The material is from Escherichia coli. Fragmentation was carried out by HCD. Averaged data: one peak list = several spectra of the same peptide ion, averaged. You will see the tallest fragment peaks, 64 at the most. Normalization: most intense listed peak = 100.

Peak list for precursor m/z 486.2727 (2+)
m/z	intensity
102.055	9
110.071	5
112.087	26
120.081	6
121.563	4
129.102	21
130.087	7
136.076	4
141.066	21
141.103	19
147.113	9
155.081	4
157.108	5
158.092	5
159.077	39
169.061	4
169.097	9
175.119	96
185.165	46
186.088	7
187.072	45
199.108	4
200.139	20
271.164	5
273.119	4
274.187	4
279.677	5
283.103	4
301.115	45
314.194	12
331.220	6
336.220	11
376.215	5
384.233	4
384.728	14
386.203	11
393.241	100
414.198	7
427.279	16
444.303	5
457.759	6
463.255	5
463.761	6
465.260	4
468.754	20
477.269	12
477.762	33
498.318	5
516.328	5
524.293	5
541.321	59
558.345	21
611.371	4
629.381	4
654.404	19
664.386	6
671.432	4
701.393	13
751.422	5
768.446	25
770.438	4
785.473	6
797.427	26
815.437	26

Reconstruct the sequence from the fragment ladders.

Precursor (2+) at m/z 486.2727: neutral mass 970.531 Da.

y ladder as read from the C-terminus, with water plus a proton (19.018) as the base:
y1 175.119: +156.101 = R
y2 331.220: +156.101 = R
y3 444.303: +113.083 = L/I
y4 558.345: +114.042 = N
y5 671.432: +113.087 = L/I
y6 785.473: +114.041 = N
Last y -> MH+ (whole peptide): 186.07 = a gap that may be W, or A + D, or E + G (this step gives no order)

From the N-terminus, the b series, with one proton (1.007) as its origin:
b? 187.072: +186.065 = a gap that may be W, or A + D, or E + G (this step gives no order)
b? 301.115: +114.043 = N
b? 414.198: +113.083 = L/I
b? 797.427: +383.229 = a gap, not read here
Whole peptide (MH+, less water) minus the last b ion: 156.10 = R

So far the sequence reads [gap 186.065]NLNLRR, with masses in place of the unread parts. L stands for leucine or isoleucine, which have the same mass.

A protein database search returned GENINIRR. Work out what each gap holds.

- GE: calculated 186.064, observed 186.065
Calculated mass 970.531 Da; observed 970.531 Da.

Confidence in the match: near certain, 99%
Assigned peaks:
| m/z | ion |
|---|---|
| 175.119 | y1 |
| 331.220 | y2 |
| 444.303 | y3 |
| 558.345 | y4 |
| 279.677 | y4++ |
| 671.432 | y5 |
| 336.220 | y5++ |
| 785.473 | y6 |
| 393.241 | y6++ |
| 457.759 | y7++ |
| 187.072 | b2 |
| 301.115 | b3 |
| 414.198 | b4 |
| 797.427 | b7 |
| 157.108 | y1-H2O |
| 158.092 | y1-NH3 |
| 314.194 | y2-NH3 |
| 427.279 | y3-NH3 |
| 541.321 | y4-NH3 |
| 271.164 | y4-NH3++ |
| 654.404 | y5-NH3 |
| 768.446 | y6-NH3 |
| 384.728 | y6-NH3++ |
| 169.061 | b2-H2O |
| 283.103 | b3-H2O |
| 159.077 | a2 |
| 273.119 | a3 |
| 386.203 | a4 |
| 477.269 | precursor-H2O++ |
| 477.762 | precursor-NH3++ |
| 384.233 | internal NIR |
| 102.055 | imm E |
| 112.087 | imm R-NH3 |